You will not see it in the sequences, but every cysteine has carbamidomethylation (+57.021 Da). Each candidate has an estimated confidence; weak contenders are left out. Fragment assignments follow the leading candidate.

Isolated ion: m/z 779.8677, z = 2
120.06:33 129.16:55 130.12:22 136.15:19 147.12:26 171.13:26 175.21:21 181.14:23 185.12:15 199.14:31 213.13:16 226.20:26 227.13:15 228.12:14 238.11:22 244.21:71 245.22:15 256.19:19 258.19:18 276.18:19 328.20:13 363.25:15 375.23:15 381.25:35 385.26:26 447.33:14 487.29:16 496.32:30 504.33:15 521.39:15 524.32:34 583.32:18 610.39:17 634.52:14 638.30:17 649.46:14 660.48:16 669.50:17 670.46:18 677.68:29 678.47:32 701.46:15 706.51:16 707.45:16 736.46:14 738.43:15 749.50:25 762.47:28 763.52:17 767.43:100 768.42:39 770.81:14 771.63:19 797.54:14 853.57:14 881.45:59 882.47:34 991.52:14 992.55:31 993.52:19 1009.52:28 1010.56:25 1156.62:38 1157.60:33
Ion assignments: {"y1-H2O": 129.16, "y1": 147.12, "y2-H2O": 226.20, "y2": 244.21, "y3-H2O": 363.25, "a4": 375.23, "y3": 381.25, "b4-H2O": 385.26, "y4": 496.32, "y5": 583.32, "y6": 670.46, "b6": 678.47, "y13(2+)": 706.51, "y7": 767.43, "y7+i": 768.42, "parent-H2O(2+)": 770.81, "y8": 881.45, "y8+i": 882.47, "y9-H2O": 991.52, "y9": 1009.52, "y10": 1156.62, "y10+i": 1157.60}
Candidates, best first:
* FGPTFQNPSSDHPK (99%)
Mods: none
Elemental formula: C70H99N19O22
Precursor error: -0.2 ppm
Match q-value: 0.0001
Neutral mass: 1557.721 Da

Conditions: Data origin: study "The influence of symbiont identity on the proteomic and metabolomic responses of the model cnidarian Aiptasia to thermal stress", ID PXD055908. Species of origin: Exaiptasia diaphana. The sample: material: host tissue fraction (symbionts removed). The peptides result from digestion with trypsin. The peptide ions were fragmented by HCD; the mass spectrometer was Orbitrap Fusion Lumos. Fragment m/z values are accurate only to about 0.5.